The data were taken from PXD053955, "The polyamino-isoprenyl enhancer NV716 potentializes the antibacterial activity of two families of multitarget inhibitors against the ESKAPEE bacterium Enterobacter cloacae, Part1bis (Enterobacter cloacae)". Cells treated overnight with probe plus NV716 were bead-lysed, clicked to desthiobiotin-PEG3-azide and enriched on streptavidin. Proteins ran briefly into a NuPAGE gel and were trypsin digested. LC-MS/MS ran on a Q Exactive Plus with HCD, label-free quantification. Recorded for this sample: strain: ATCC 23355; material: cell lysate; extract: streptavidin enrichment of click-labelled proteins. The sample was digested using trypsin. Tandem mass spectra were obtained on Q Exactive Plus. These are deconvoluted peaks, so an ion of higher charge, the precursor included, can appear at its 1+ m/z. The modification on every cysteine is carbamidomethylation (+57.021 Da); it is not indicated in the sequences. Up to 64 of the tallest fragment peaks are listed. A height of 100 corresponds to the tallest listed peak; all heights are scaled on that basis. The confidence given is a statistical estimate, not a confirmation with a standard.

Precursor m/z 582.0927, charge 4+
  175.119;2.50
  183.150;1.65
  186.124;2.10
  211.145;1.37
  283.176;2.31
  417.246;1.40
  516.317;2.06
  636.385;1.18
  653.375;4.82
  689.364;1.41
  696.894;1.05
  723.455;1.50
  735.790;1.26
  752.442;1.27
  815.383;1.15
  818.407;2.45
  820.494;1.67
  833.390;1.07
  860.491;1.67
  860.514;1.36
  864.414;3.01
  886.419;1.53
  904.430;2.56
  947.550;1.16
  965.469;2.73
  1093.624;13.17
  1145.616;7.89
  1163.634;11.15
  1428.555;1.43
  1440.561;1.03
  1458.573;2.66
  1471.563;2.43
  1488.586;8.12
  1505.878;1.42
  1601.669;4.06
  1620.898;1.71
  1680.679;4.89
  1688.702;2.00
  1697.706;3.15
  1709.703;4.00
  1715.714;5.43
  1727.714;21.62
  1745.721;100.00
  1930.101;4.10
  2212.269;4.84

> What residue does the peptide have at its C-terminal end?
It is arginine (R).

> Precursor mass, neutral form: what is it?
A neutral mass of 2324.342 Da follows from (m/z − 1.00728) × 4.

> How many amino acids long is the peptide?
It has 21 residues.

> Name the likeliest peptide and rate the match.
- LPGKPLVDINGKPMIVHVLER [near certain, 99%]

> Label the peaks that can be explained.
175.119 = y1; 417.246 = y3; 516.317 = y4; 653.375 = y5; 752.442 = y6; 1093.624 = y9; 696.894 = y12²⁺; 1505.878 = y13; 1620.898 = y14; 860.491 = y15²⁺; 1930.101 = y17; 2212.269 = y20; 211.145 = b2; 820.494 = b8; 183.150 = a2

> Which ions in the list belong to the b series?
b2 and b8.